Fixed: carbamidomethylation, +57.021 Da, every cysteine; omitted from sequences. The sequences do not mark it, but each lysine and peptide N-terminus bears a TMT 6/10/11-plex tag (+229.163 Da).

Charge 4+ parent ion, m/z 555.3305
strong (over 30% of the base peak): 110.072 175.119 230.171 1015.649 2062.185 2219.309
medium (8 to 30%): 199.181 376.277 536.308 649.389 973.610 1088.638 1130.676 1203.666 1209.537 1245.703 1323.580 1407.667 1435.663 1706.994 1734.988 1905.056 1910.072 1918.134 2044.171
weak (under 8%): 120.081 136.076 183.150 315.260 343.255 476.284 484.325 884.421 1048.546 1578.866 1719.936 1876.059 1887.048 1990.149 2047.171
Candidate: LTKGDDDSSKPIVR
ID confidence: highly likely
Modified residues: only the fixed ones | Chemical formula: C88[13C]12H171N22[15N]3O30 | Error: -0.4 ppm | Share of listed intensity explained: 36% | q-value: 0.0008 | Protein: GPALPP motifs-containing protein 1 (GPALPP1, Q8IXQ4) | Species: Homo sapiens
Fragment ions: 175.119 -> y1; 484.325 -> y4; 1015.649 -> y7; 1130.676 -> y8; 1245.703 -> y9; 1876.059 -> y13; 343.255 -> b1; 973.610 -> b5; 1088.638 -> b6; 1203.666 -> b7; 1734.988 -> b10; 536.308 -> b6-NH3++; 315.260 -> a1; 1706.994 -> a10; 230.171 -> tag ion

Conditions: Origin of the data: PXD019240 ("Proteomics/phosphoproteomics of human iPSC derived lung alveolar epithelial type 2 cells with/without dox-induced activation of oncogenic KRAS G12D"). Sample source (organism): Homo sapiens. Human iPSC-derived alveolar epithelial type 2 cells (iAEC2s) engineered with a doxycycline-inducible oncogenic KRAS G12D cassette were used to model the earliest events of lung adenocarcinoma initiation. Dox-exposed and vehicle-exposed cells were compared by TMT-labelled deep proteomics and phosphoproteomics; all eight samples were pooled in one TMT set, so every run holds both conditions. Conditions of this sample: strain: iPSC line with NKX2-1 GFP and SFTPC tdTomato reporters; material: iPSC-derived alveolar epithelial type 2 cells; genotype: doxycycline-inducible KRAS G12D in AAVS1; extract: whole proteome; tmt mix: doxycycline vs vehicle. Proteolysis was carried out with trypsin. The mass spectrometer was Q Exactive HF-X. Where isotope peaks gave a fragment's charge, it was converted to its singly charged m/z.